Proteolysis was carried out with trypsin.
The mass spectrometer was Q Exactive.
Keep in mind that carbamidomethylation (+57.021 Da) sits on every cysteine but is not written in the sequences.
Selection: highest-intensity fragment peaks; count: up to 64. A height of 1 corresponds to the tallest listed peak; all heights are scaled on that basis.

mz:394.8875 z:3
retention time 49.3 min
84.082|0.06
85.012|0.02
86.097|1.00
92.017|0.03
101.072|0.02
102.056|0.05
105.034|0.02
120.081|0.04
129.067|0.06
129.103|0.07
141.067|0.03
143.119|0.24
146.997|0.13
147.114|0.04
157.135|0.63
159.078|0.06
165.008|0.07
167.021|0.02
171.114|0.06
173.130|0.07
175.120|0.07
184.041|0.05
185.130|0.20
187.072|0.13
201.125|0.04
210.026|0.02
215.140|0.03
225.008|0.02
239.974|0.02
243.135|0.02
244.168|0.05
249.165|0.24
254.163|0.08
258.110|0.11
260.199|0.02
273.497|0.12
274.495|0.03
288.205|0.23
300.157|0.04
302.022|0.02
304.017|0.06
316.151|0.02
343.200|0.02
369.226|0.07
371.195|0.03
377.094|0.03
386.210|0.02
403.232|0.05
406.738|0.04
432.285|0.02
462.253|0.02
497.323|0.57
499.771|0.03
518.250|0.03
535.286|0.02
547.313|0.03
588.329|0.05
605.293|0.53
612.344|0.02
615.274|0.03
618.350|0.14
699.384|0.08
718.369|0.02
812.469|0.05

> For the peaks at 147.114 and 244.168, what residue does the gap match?
Gap of 97.054 observed, consistent with residue mass 97.053 for proline (P).

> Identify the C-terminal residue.
K, that is, lysine.

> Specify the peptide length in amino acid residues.
Residues: 11.

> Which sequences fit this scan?
LAGELSDPRPK
Estimated confidence: 0.99

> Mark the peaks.
84.082 imm(K-NH3); 86.097 imm(L/I); 101.072 internal AG-CO; 102.056 imm(E); 129.067 internal AG; 129.103 y_1-H2O; 147.114 y_1; 157.135 a_2; 159.078 internal GE-CO; 173.130 internal LS-CO; 185.130 b_2; 187.072 internal GE; 201.125 internal LS; 215.140 internal EL-CO; 243.135 internal EL; 244.168 y_2; 249.165 y_4^2+; 254.163 internal PR; 258.110 internal AGE; 300.157 internal GEL; 316.151 internal LSD; 343.200 a_4; 371.195 b_4; 406.738 y_7^2+; 462.253 y_8-H2O^2+; 497.323 y_4; 499.771 y_9^2+; 535.286 y_10^2+; 699.384 y_6; 812.469 y_7